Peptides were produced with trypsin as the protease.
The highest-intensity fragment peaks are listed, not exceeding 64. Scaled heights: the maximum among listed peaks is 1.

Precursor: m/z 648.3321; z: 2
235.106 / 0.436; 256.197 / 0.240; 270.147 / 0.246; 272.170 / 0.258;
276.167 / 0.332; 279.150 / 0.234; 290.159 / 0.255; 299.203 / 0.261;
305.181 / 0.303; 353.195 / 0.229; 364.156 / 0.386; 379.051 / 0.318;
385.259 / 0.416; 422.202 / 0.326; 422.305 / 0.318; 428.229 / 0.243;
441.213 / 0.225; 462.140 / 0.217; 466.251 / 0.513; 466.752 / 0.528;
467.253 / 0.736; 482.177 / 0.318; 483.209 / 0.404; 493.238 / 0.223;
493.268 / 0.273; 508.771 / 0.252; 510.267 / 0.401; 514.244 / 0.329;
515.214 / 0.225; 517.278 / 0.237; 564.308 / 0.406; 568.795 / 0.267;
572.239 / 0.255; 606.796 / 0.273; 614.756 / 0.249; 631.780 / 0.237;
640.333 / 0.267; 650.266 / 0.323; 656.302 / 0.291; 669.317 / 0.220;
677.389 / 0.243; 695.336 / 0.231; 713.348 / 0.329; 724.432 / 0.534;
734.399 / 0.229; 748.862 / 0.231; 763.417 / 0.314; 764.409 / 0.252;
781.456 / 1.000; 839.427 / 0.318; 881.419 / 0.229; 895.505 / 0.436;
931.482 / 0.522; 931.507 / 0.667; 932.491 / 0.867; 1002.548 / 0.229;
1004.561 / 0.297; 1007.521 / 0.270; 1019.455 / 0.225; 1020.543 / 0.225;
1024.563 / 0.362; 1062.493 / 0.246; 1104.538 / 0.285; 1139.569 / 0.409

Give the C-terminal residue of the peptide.
Arginine, symbol R.

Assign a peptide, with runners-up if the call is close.
[Carbamidomethyl]-VDENGPELLPR, probability 85%

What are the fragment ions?
y7: 781.456
y6: 724.432
y8: 895.505
y3: 385.259
y10: 1139.569
b10-NH3: 1104.538
y9-NH3: 1007.521
y2: 272.170
b5: 572.239
b4: 515.214

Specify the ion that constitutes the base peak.
m/z 781.456 represents y7, namely the last 7 residues (GPELLPR), charge 1+.